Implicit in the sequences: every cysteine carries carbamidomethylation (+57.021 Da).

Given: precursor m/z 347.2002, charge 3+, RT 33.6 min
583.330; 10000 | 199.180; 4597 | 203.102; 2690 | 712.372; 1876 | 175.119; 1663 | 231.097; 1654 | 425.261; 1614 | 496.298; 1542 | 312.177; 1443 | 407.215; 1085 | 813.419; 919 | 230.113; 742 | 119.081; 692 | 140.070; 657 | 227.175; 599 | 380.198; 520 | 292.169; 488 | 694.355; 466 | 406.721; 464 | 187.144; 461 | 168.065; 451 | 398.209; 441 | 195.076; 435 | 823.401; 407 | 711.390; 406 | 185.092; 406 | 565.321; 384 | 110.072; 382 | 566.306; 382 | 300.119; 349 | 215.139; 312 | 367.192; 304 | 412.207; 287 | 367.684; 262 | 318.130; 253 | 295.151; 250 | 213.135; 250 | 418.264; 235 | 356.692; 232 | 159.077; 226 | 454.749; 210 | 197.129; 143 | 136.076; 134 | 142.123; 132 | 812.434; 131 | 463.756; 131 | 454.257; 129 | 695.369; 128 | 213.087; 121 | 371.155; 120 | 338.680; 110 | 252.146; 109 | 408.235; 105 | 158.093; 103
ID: LITQ[+0.9840]SALHR
Reliability: near certain, 99%
Modifications: deamidation on Q4; Molecular formula: C45H78N14O14; Calculated mass: 1038.5822 Da; Mass error: -3.3 ppm; Explained intensity: 84%; Backbone bonds with an ion: 8 of 8; Measured neutral mass: 1038.579 Da
Identified fragments: 110.07 imm. H | 158.09 y1-NH3 | 159.08 SA internal | 175.12 y1 | 187.14 IT-CO internal | 197.13 IT-H2O internal | 199.18 a2 | 203.10 TQ[+0.9840]-CO internal | 213.09 TQ[+0.9840]-H2O internal | 213.14 y3²⁺ | 215.14 IT internal | 227.18 b2 | 231.10 TQ[+0.9840] internal | 292.17 y5²⁺ | 295.15 y2-NH3 | 300.12 TQ[+0.9840]S-H2O internal | 312.18 y2 | 318.13 TQ[+0.9840]S internal | 356.69 y6²⁺ | 398.21 y7-H2O²⁺ | 407.22 y7²⁺ | 408.24 y3-NH3 | 425.26 y3 | 454.75 y8-H2O²⁺ | 463.76 y8²⁺ | 496.30 y4 | 565.32 y5-H2O | 566.31 y5-NH3 | 583.33 y5 | 694.36 y6-H2O | 711.39 b7-NH3 | 712.37 y6 | 813.42 y7

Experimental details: Source organism: Homo sapiens. The proteins underwent trypsin digestion. Fragmentation type: HCD.